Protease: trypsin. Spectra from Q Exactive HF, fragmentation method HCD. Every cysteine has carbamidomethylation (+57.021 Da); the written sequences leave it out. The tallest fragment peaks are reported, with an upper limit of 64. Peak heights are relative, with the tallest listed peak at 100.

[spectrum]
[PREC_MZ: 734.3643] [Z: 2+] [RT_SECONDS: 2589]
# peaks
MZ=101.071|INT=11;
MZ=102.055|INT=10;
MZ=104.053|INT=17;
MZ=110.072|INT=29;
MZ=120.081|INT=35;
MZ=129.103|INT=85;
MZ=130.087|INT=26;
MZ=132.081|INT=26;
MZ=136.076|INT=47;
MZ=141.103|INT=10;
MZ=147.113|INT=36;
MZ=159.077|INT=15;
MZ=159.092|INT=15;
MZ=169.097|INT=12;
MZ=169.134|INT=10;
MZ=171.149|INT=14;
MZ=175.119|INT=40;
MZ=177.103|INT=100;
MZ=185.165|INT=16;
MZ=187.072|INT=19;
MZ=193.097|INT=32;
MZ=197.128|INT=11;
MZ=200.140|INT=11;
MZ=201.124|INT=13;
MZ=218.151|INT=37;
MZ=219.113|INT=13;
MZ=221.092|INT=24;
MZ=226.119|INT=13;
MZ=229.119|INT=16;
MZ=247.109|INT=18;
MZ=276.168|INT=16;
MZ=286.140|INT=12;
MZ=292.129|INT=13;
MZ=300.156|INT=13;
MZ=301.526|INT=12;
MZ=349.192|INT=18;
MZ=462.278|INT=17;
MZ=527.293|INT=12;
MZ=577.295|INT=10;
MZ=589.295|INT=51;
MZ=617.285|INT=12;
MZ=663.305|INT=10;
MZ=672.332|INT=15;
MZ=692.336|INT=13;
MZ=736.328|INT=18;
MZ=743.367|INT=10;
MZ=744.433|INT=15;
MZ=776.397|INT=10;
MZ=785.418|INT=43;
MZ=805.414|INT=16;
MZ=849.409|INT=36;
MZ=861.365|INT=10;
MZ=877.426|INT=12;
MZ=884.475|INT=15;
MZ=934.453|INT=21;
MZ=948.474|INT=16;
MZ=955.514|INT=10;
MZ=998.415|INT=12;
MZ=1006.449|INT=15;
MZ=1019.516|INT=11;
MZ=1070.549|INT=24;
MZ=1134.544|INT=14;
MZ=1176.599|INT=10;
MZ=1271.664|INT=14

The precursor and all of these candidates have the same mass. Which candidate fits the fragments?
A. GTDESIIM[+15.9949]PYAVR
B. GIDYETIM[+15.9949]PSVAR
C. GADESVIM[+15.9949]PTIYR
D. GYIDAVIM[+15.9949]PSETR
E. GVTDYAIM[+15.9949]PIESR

Best fit: D

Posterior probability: 99%
Marked peaks:
y1 175.119
y2 276.168
y5 589.295
y6 736.328
y7 849.409
y8 948.474
y9 1019.516
y10 1134.544
b2 221.092
y6-CH4SO 672.332
y7-CH4SO 785.418
y9-CH4SO 955.514
y10-CH4SO 1070.549
a2 193.097
int DAV 286.140
int IDA 300.156
E immonium 102.055
M immonium 104.053
Y immonium 136.076